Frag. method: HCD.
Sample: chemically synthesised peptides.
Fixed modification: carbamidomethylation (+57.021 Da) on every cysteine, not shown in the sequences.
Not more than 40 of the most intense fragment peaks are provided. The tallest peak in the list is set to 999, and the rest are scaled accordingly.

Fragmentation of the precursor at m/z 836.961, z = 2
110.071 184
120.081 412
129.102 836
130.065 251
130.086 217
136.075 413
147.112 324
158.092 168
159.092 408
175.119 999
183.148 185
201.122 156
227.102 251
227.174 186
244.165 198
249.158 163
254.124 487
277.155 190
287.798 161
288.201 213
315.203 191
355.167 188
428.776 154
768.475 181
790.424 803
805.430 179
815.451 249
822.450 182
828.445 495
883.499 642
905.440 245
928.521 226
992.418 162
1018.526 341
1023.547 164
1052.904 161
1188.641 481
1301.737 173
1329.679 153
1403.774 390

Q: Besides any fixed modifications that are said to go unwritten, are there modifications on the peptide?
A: Nope.

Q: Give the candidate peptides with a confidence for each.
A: NRTLGLIDASWSAIR - 99%

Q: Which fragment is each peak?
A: y1-NH3 = 158.092, imm. W = 159.092, y1 = 175.119, internal LI = 227.174, b2-NH3 = 254.124, y2 = 288.201, b3-NH3 = 355.167, b7 = 768.475, y7 = 790.424, prec-NH3^2 = 828.445, b8 = 883.499, y8 = 905.440, y9 = 1018.526, b10-H2O = 1023.547, y11 = 1188.641, y12 = 1301.737

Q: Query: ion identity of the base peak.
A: That's y1 at m/z 175.119, in other words the last residue (R), charge 1+.

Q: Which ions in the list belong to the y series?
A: y1, y2, y7, y8, y9, y11 and y12.

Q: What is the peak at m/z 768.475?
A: Ion: b7. m/z: 768.475. Corresponds to the first 7 residues (NRTLGLI), charge 1+.

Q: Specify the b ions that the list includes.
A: b7 and b8.